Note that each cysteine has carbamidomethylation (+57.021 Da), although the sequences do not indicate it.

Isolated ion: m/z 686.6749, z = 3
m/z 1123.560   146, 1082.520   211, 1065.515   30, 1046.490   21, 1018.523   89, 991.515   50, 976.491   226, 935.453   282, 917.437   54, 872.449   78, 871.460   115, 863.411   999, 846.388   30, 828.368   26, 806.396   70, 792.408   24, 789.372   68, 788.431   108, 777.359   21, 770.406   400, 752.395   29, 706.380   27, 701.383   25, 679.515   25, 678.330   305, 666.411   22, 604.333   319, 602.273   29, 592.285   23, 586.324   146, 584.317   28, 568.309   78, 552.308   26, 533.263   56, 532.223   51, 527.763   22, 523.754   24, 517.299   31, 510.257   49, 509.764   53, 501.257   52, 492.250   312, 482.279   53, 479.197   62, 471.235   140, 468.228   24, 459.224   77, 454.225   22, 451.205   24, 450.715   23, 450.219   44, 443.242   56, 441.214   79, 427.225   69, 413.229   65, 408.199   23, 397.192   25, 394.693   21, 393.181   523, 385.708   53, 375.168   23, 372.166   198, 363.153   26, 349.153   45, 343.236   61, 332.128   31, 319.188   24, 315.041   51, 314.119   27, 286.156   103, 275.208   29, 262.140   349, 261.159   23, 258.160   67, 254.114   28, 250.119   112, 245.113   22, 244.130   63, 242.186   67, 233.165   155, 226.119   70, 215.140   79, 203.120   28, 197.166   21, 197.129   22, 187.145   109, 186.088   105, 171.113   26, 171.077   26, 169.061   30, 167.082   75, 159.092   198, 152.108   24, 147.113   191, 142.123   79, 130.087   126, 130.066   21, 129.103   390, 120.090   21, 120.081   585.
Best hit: KLTSSSPSM(+15.99)FIGQWVMDK
Confidence: high
Modified residues: oxidation on M9
Calculated monoisotopic mass: 2056.9962 Da
Mass error: +3.2 ppm
Intensity explained: 78%
Bond coverage: 14 of 17
Protein match: Alsin (ALS2, Q96Q42)
Location: 1142-1159
Organism: Homo sapiens
Neutral mass: 2057.003 Da
Ions assigned: {"863.411": "y(7)", "120.081": "immonium F", "393.181": "y(3)", "770.406": "b(8)-H2O", "129.103": "y(1)-H2O", "262.140": "y(2)", "604.333": "b(6)", "492.250": "y(4)", "678.330": "y(5)", "935.453": "b(9)", "976.491": "y(8)", "1082.520": "b(10)", "159.092": "immonium W", "372.166": "internal GQW", "147.113": "y(1)", "233.165": "internal FI-CO", "586.324": "b(6)-H2O", "1123.560": "y(9)", "471.235": "internal GQWV", "130.087": "y(1)-NH3", "187.145": "internal LT-CO", "186.088": "internal GQ", "286.156": "internal WV", "1018.523": "b(10)-CH4SO", "215.140": "internal LT", "459.224": "b(9)-H2O^2+", "806.396": "y(6)", "242.186": "b(2)", "258.160": "internal WV-CO", "244.130": "y(2)-H2O", "479.197": "internal PSM(+15.99)F", "343.236": "b(3)", "917.437": "b(9)-H2O", "385.708": "b(8)-H2O^2+", "532.223": "internal WVMD", "332.128": "internal PSM(+15.99)", "517.299": "b(5)", "846.388": "y(7)-NH3", "314.119": "internal PSM(+15.99)-H2O", "171.113": "internal IG", "363.153": "internal TSSS", "701.383": "b(7)", "468.228": "b(9)^2+", "375.168": "y(3)-H2O", "261.159": "internal FI", "408.199": "internal M(+15.99)FI", "592.285": "internal PSM(+15.99)FI", "197.129": "internal LT-H2O", "245.113": "y(2)-NH3", "394.693": "y(6)-H2O^2+"}

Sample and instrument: Material from Homo sapiens was analysed. Peptides were fragmented with HCD.